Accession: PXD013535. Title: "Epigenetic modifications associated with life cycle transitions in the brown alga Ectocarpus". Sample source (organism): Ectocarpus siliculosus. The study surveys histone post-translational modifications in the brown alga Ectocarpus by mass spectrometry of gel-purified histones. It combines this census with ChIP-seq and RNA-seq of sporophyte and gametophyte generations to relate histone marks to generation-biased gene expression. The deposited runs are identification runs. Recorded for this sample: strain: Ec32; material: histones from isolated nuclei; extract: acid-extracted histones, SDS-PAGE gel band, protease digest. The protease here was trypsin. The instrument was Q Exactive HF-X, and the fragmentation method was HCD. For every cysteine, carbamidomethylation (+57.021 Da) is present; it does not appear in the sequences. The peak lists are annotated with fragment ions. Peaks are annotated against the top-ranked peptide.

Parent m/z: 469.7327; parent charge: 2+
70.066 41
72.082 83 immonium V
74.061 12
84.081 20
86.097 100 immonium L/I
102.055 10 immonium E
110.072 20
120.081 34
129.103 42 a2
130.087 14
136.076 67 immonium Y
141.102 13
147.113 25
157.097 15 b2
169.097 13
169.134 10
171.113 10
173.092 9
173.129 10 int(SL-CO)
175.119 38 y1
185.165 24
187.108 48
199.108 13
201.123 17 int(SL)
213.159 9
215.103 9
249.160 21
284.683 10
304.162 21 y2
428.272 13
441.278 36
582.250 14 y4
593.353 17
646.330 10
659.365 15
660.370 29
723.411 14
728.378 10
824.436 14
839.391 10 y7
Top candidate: VGSLYDER
Conf.: secure, 99%
Modified residues: none
Matched intensity: 45%
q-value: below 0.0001
Neutral mass: 937.451 Da
Order not fixed by the main ion series: S3-L4, Y5-D6